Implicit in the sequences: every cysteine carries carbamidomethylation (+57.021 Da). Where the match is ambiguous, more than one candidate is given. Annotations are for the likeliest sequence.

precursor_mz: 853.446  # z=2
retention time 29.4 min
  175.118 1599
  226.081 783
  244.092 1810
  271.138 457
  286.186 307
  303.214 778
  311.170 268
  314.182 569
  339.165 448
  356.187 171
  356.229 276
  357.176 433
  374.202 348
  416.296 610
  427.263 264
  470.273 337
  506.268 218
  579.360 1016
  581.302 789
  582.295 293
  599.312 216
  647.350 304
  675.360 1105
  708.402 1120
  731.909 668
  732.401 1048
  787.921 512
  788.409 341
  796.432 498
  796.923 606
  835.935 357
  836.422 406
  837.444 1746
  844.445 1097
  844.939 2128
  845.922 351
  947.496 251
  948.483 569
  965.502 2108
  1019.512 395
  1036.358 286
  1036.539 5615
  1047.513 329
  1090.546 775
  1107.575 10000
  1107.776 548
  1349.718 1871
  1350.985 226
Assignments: 175.118 is y1 +R | 303.214 is y2 +K | 416.296 is y3 +I | 579.360 is y4 +Y | 708.402 is y5 +E | 837.444 is y6 +E | 965.502 is y7 +Q | 1036.539 is y8 +A | 1107.575 is y9 +A | 1349.718 is y10 +K(gg) | 675.360 is y10^2 | 731.909 is y11^2 +L | 244.092 is b2 +EN | 357.176 is b3 +L | 599.312 is b4 +K(gg) | 286.186 is y2-NH3 | 947.496 is y7-H2O | 948.483 is y7-NH3 | 1019.512 is y8-NH3 | 1090.546 is y9-NH3 | 226.081 is b2-H2O | 339.165 is b3-H2O | 581.302 is b4-H2O | 844.445 is precursor-H2O^2 | 844.939 is precursor-NH3^2 | 271.138 is int AAQ | 314.182 is int K(gg)A | 356.229 is int LK(gg) | 427.263 is int LK(gg)A | 470.273 is int NLK(gg)
Best match: ENLK(gg)AAQEEYIKR, 0.99
Modifications: a diglycine remnant of ubiquitin on K4 | Calculated monoisotopic mass: 1704.8795 Da | Cleavages seen: 11 of 12

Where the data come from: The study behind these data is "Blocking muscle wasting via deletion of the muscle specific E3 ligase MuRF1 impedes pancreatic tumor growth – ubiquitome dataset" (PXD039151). The sample under study is from Mus musculus. The sample: material: tibialis anterior muscle (pooled); extract: diGly (K-ε-GG) ubiquitin remnant peptide enrichment. The proteins had been digested by trypsin. Instrument and fragmentation method: Orbitrap Fusion Lumos, HCD.